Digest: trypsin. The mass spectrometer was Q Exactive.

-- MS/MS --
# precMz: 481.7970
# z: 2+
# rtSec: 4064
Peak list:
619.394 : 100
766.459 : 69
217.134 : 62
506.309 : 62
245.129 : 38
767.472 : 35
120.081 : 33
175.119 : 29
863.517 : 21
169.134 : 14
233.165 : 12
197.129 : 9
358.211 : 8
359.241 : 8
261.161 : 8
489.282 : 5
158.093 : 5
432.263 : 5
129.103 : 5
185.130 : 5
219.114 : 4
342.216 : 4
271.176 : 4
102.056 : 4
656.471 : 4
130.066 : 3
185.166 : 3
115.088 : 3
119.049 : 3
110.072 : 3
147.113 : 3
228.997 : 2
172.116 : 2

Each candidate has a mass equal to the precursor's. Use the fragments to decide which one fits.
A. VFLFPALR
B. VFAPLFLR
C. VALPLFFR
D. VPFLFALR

Best fit: D
Matches (b and y ions) = 4 for A, 3 for B, 3 for C and 8 for D.

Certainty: 99%
Interpreted peaks:
  619.394 y5
  766.459 y6
  217.134 int(PF-CO)
  506.309 y4
  245.129 int(PF)
  120.081 F immonium
  175.119 y1
  863.517 y7
  169.134 a2
  233.165 int(FL-CO)
  197.129 b2
  358.211 int(PFL)
  359.241 y3
  261.161 int(FL)
  489.282 y4-NH3
  158.093 y1-NH3
  432.263 y7^2
  185.130 int(AL)
  219.114 int(FA)
  342.216 y3-NH3
  271.176 y2-NH3